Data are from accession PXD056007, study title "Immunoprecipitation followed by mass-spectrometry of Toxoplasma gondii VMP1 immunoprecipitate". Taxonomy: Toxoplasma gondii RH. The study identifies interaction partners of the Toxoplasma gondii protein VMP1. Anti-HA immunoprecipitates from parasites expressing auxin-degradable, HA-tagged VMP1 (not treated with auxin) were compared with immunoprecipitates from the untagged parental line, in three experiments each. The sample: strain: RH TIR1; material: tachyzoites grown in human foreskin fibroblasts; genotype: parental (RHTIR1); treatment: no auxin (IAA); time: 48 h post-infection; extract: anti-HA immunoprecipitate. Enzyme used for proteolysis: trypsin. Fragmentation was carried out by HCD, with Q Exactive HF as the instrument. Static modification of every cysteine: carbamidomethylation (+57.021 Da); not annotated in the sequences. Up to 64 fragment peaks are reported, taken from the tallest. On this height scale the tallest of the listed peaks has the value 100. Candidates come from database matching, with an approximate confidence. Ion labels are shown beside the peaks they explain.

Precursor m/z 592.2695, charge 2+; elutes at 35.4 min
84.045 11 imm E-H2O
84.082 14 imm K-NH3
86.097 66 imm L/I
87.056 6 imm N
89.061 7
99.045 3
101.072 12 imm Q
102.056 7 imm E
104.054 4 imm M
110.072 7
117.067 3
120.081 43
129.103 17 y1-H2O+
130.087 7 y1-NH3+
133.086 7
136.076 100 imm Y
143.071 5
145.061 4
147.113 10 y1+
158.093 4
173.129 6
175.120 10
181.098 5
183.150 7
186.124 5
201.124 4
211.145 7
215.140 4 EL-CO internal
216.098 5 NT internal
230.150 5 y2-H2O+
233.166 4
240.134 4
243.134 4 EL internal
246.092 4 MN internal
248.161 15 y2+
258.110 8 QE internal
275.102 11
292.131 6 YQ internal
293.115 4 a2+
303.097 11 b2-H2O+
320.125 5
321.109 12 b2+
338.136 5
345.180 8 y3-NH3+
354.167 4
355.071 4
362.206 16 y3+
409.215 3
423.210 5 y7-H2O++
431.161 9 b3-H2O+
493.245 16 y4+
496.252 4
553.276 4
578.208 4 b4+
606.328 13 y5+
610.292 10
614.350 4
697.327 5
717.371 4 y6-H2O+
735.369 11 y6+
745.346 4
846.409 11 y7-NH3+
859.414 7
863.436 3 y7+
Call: (fo)-EYQELMNTK
Confidence: fairly high
Alternative assignments: nothing close
PTMs: formylation on the N-terminus
Share of listed intensity explained: 68%
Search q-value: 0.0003
Source protein: Keratin, type II cytoskeletal 5 (KRT5, P13647)
Position in protein: 452-460
Species: Homo sapiens
Observed mass: 1182.524 Da
Order not shown by the fragments: E1-Y2